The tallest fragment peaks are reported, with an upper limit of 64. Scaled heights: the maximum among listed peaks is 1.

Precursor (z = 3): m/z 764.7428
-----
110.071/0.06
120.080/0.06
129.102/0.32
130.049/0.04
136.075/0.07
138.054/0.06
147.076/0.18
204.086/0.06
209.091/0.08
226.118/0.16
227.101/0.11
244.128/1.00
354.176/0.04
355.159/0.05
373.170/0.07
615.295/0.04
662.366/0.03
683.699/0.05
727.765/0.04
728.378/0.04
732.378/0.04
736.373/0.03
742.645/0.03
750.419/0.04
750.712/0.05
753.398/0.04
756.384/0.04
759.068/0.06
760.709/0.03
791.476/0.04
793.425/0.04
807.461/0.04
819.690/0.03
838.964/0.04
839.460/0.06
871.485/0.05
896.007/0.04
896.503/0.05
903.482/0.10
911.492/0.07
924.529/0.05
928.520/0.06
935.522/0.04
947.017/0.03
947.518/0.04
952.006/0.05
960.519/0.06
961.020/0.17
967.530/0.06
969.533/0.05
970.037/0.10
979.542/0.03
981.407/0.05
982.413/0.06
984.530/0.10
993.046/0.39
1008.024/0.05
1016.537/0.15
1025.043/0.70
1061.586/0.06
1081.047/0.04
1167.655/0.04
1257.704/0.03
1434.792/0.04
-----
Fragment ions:
244.13 → b2
1025.04 → b17++
147.08 → y1
961.02 → b16++
226.12 → b2-H2O
1016.54 → b17-NH3++
227.10 → b2-NH3
373.17 → b3
110.07 → immonium H
759.07 → precursor-NH3+++
960.52 → y16++
839.46 → y14++
928.52 → y16-CH4SO++
355.16 → b3-H2O
683.70 → y17+++
952.01 → b16-H2O++
896.50 → y15++ isotope
354.18 → y3-H2O
130.05 → y1-NH3
1167.66 → y10
728.38 → b6
615.30 → b5
732.38 → b12-NH3++
896.01 → y15++
807.46 → y14-CH4SO++
Leading candidate: DKEEILM[+15.9949]LHNKLRGQVQPQ
How sure: secure
Competing matches: none close
Theoretical neutral mass: 2291.2056 Da | Precursor mass error: +0.4 ppm | Intensity explained: 56% | Bond coverage: 9 of 18 | From protein: Cysteine-rich secretory protein LCCL domain-containing 2 (CRISPLD2, Q9H0B8) | Position in protein: 55-73 | Order taken from the database: D1-K2, M7-H9, N10-V16

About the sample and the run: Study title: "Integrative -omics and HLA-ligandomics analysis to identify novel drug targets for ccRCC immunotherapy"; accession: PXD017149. The sample was taken from Homo sapiens. Sample details: material: tumor tissue; clinical group: clear cell renal cell carcinoma; extract: HLA class II peptides (Tü39 and L243 immunoprecipitation). No digest: the peptides were measured without adding a protease. Acquisition details: instrument LTQ Orbitrap, fragmentation HCD.